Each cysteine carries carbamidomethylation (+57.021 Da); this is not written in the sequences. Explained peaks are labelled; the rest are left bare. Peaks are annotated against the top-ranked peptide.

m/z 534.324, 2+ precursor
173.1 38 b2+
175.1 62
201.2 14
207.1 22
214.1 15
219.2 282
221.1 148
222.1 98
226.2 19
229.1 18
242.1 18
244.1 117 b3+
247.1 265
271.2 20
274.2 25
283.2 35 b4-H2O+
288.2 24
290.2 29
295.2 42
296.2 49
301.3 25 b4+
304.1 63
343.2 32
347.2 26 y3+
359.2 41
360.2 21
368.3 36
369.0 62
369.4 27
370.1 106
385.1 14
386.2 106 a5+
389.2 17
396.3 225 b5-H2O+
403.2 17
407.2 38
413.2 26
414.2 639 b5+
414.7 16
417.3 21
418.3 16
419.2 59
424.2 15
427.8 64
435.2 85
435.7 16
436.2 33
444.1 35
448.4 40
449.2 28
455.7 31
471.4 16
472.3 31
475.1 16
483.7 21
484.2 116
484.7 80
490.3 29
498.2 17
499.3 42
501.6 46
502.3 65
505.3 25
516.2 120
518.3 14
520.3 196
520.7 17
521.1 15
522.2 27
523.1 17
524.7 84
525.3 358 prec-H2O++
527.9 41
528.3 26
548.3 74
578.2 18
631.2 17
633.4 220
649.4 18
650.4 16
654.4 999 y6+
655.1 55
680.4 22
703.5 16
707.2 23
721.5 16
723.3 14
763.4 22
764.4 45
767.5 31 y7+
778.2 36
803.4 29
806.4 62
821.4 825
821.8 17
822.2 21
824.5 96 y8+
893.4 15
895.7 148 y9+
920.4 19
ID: TAAGLPPLTVK - 0.99
Molecular formula: C49H86N12O14
Intensity explained: 37%
Cleavages seen: 5 of 10
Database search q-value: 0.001
Neutral mass: 1066.633 Da
Order not fixed by the main ion series: T1-A2, P6-L8, T9-K11

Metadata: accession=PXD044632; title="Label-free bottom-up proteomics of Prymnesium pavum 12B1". Species: Prymnesium parvum. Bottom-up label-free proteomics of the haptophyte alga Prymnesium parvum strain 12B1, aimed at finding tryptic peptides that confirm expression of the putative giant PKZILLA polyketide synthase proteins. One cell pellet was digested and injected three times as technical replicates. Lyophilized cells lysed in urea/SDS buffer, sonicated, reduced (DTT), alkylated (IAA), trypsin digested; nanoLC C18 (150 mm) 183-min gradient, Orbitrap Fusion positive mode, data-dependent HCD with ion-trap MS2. Sample conditions: strain: 12B1; material: lyophilized cell pellet; extract: tryptic peptides (urea/SDS lysate). The protease used was trypsin. MS/MS on Orbitrap Fusion, fragmentation by CID. Fragment tolerance: 0.5 m/z.